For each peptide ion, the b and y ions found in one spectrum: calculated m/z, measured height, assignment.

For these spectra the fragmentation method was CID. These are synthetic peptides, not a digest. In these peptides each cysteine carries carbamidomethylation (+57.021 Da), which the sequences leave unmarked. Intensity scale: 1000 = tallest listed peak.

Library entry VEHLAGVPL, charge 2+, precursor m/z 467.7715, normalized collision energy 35
132.102   1 [y1]
229.118   820 [b2]
229.155   820 [y2]
275.653   1 [b5++]
304.164   1 [b6++]
328.223   8 [y3]
353.698   4 [b7++]
353.716   4 [y7++]
366.177   5 [b3]
385.245   7 [y4]
418.237   1 [y8++]
456.282   11 [y5]
479.261   12 [b4]
550.298   22 [b5]
569.366   3 [y6]
607.320   13 [b6]
706.388   1000 [b7]
706.425   1000 [y7]
803.441   2 [b8]
835.467   1 [y8]

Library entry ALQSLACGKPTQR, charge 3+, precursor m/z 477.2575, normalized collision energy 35
152.092   1 [y2++]
175.119   1 [y1]
185.128   99 [b2]
202.616   2 [y3++]
251.143   25 [y4++]
303.178   1 [y2]
313.187   61 [b3]
315.190   3 [y5++]
343.701   17 [y6++]
400.219   24 [b4]
404.225   26 [y3]
423.716   49 [y7++]
459.235   217 [y8++]
465.247   119 [b9++]
501.278   207 [y4]
513.303   76 [b5]
515.777   63 [y9++]
559.293   405 [y10++]
564.298   1 [b11++]
584.340   52 [b6]
623.322   1000 [y11++]
628.327   2 [b12++]
629.373   1 [y5]
679.864   3 [y12++]
686.394   1 [y6]
744.371   6 [b7]
801.392   3 [b8]
846.425   1 [y7]
917.462   1 [y8]
929.487   7 [b9]

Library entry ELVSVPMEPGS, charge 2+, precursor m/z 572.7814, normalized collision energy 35
243.134   30 [b2]
260.124   68 [y3]
342.202   14 [b3]
389.167   21 [y4]
429.234   14 [b4]
520.207   11 [y5]
528.303   518 [b5]
617.260   1000 [y6]
625.356   7 [b6]
716.328   16 [y7]
756.396   28 [b7]
803.360   30 [y8]
885.439   100 [b8]
902.429   5 [y9]
1015.513   1 [y10]
1039.513   2 [b10]

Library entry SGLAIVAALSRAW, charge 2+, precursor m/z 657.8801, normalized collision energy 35
205.097   170 [y1]
258.145   32 [b3]
276.134   380 [y2]
329.182   27 [b4]
352.198   2 [y6++]
432.235   470 [y3]
442.266   56 [b5]
519.267   289 [y4]
520.317   297 [b11++]
529.311   7 [y10++]
541.334   103 [b6]
555.835   499 [b12++]
612.372   85 [b7]
614.364   20 [y12++]
632.352   127 [y5]
683.409   101 [b8]
703.389   115 [y6]
774.426   125 [y7]
796.493   237 [b9]
873.494   121 [y8]
883.525   363 [b10]
986.578   21 [y9]
1039.626   1000 [b11]
1057.615   10 [y10]
1110.663   923 [b12]

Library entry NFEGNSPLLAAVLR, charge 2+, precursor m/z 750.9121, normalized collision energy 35
262.119   151 [b2]
288.203   111 [y2]
378.261   1 [y7++]
387.271   157 [y3]
391.161   198 [b3]
426.787   10 [y8++]
448.183   48 [b4]
458.309   320 [y4]
470.303   6 [y9++]
527.324   17 [y10++]
529.346   354 [y5]
555.835   6 [y11++]
562.226   94 [b5]
620.356   324 [y12++]
642.430   150 [y6]
649.258   267 [b6]
693.891   125 [y13++]
755.514   19 [y7]
852.567   1000 [y8]
859.394   38 [b8]
939.599   489 [y9]
972.479   81 [b9]
1043.516   99 [b10]
1053.641   186 [y10]
1110.663   674 [y11]
1114.553   60 [b11]
1213.621   91 [b12]
1239.706   344 [y12]
1326.705   52 [b13]
1386.774   1 [y13]

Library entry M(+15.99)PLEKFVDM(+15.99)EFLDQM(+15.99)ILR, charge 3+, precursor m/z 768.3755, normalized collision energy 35
245.095   29 [b2]
288.203   113 [y2]
308.162   1 [b5++]
338.694   18 [y5++]
358.180   70 [b3]
396.208   18 [y6++]
401.287   95 [y3]
431.231   11 [b7++]
452.750   78 [y7++]
487.222   61 [b4]
488.744   43 [b8++]
526.284   128 [y8++]
548.323   160 [y4]
562.262   60 [b9++]
590.805   19 [y9++]
615.317   36 [b5]
626.783   306 [b10++]
664.323   109 [y10++]
676.381   390 [y5]
700.317   690 [b11++]
721.836   41 [y11++]
756.859   551 [b12++]
762.385   24 [b6]
771.371   1 [y12++]
791.408   1000 [y6]
814.373   334 [b13++]
844.905   33 [y13++]
861.454   122 [b7]
878.402   118 [b14++]
904.492   746 [y7]
908.952   121 [y14++]
951.920   174 [b15++]
973.474   231 [y15++]
976.481   154 [b8]
1008.462   250 [b16++]
1030.016   245 [y16++]
1051.560   281 [y8]
1065.004   381 [b17++]
1078.542   120 [y17++]
1123.516   42 [b9]
1180.603   78 [y9]
1252.559   102 [b10]
1327.638   38 [y10]
1399.627   52 [b11]
1442.665   10 [y11]
1512.711   24 [b12]
1541.734   2 [y12]
1627.738   19 [b13]
1755.797   4 [b14]

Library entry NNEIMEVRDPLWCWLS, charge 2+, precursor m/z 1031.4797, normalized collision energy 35
358.136   42 [b3]
405.213   45 [y3]
471.220   50 [b4]
551.253   15 [b9++]
565.244   200 [y4]
599.780   3 [b10++]
602.260   3 [b5]
656.322   80 [b11++]
666.332   131 [y10++]
731.303   61 [b6]
749.361   43 [b12++]
751.323   118 [y5]
796.373   28 [y12++]
829.377   179 [b13++]
830.371   126 [b7]
852.915   50 [y13++]
864.407   107 [y6]
917.437   88 [y14++]
922.416   425 [b14++]
961.460   307 [y7]
974.458   49 [y15++]
978.958   1000 [b15++]
986.472   374 [b8]
1076.487   126 [y8]
1101.499   383 [b9]
1198.552   61 [b10]
1232.588   226 [y9]
1311.636   289 [b11]
1331.656   122 [y10]
1460.699   78 [y11]
1497.715   568 [b12]
1591.740   126 [y12]
1657.746   189 [b13]
1704.824   20 [y13]
1843.825   2 [b14]

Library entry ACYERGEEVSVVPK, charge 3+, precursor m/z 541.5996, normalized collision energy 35
172.121   7 [y3++]
232.075   82 [b2]
244.166   71 [y2]
265.171   4 [y5++]
343.234   47 [y3]
369.155   26 [b6++]
379.226   17 [y7++]
395.138   58 [b3]
433.677   118 [b7++]
442.302   142 [y4]
472.258   21 [y9++]
498.198   140 [b8++]
524.181   304 [b4]
529.334   416 [y5]
550.309   26 [y10++]
591.248   20 [b10++]
628.403   63 [y6]
640.782   41 [b11++]
680.282   34 [b5]
690.317   103 [b12++]
696.362   1000 [y12++]
737.304   33 [b6]
738.843   43 [b13++]
757.445   39 [y7]
776.377   41 [y13++]
866.346   17 [b7]
886.488   8 [y8]
943.509   3 [y9]
995.389   24 [b8]
1280.558   1 [b11]

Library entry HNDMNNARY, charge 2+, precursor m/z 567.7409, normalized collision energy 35
182.081   11 [y1]
252.109   433 [b2]
319.156   6 [y5++]
338.182   60 [y2]
363.635   5 [b6++]
367.136   210 [b3]
399.153   6 [b7++]
409.219   90 [y3]
442.190   5 [y7++]
477.204   326 [b8++]
498.177   72 [b4]
499.211   55 [y8++]
523.262   87 [y4]
612.219   52 [b5]
637.305   186 [y5]
726.262   62 [b6]
768.346   477 [y6]
797.299   43 [b7]
883.373   947 [y7]
953.401   1 [b8]
997.416   1000 [y8]

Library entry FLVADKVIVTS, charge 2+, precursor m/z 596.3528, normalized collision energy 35
207.098   290 [y2]
261.160   389 [b2]
306.166   155 [y3]
323.710   1 [y6++]
360.228   183 [b3]
381.224   1 [y7++]
387.231   2 [b7++]
419.250   56 [y4]
431.265   82 [b4]
443.773   24 [b8++]
466.277   54 [y9++]
493.308   114 [b9++]
518.318   30 [y5]
522.819   10 [y10++]
543.832   852 [b10++]
546.292   106 [b5]
646.413   47 [y6]
674.387   42 [b6]
761.440   194 [y7]
773.456   166 [b7]
832.477   479 [y8]
886.540   638 [b8]
931.546   666 [y9]
985.608   1000 [b9]
1044.630   8 [y10]
1086.656   42 [b10]

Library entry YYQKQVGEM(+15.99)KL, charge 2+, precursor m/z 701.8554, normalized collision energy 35
260.197   174 [y2]
327.134   236 [b2]
356.177   13 [b5++]
407.232   447 [y3]
434.222   8 [b7++]
455.193   363 [b3]
474.763   54 [y8++]
536.275   91 [y4]
538.792   256 [y9++]
572.261   30 [b9++]
583.287   120 [b4]
593.296   1000 [y5]
620.324   343 [y10++]
636.308   177 [b10++]
692.365   640 [y6]
711.346   322 [b5]
810.414   882 [b6]
820.423   388 [y7]
867.436   163 [b7]
948.518   747 [y8]
996.479   466 [b8]
1076.577   235 [y9]
1143.514   283 [b9]

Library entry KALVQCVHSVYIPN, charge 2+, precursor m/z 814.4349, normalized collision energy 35
230.114   70 [y2]
313.223   9 [b3]
343.198   45 [y3]
400.228   6 [b7++]
412.292   15 [b4]
415.214   7 [y7++]
468.758   6 [b8++]
506.261   13 [y4]
512.274   59 [b9++]
540.350   15 [b5]
561.808   54 [b10++]
605.329   25 [y5]
643.340   398 [b11++]
658.327   12 [y11++]
692.361   52 [y6]
699.882   1000 [b12++]
700.381   1000 [b6]
748.408   214 [b13++]
750.387   38 [y13++]
799.449   59 [b7]
829.420   20 [y7]
928.489   8 [y8]
936.508   42 [b8]
1023.540   23 [b9]
1088.519   23 [y9]
1122.609   81 [b10]
1216.578   12 [y10]
1285.672   90 [b11]
1315.646   8 [y11]
1398.756   792 [b12]
1428.730   5 [y12]
1495.809   2 [b13]
1499.767   9 [y13]

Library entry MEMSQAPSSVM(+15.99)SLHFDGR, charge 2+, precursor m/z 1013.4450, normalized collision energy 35
347.167   48 [y3]
392.131   44 [b3]
479.163   40 [b4]
494.236   85 [y4]
539.261   5 [y9++]
607.221   28 [b5]
626.293   7 [y11++]
631.295   120 [y5]
678.259   276 [b6]
710.338   27 [y13++]
744.379   55 [y6]
766.831   57 [b14++]
831.411   165 [y7]
840.365   11 [b15++]
862.343   33 [b8]
883.403   227 [y16++]
897.878   60 [b16++]
949.375   1000 [b9]
978.446   178 [y8]
1048.444   21 [b10]
1077.515   29 [y9]
1164.547   48 [y10]
1195.479   19 [b11]
1251.579   21 [y11]
1282.511   31 [b12]
1348.631   467 [y12]
1395.595   16 [b13]
1419.669   172 [y13]
1532.654   78 [b14]
1547.727   22 [y14]
1634.759   5 [y15]
1679.723   11 [b15]
1765.800   23 [y16]
1794.750   81 [b16]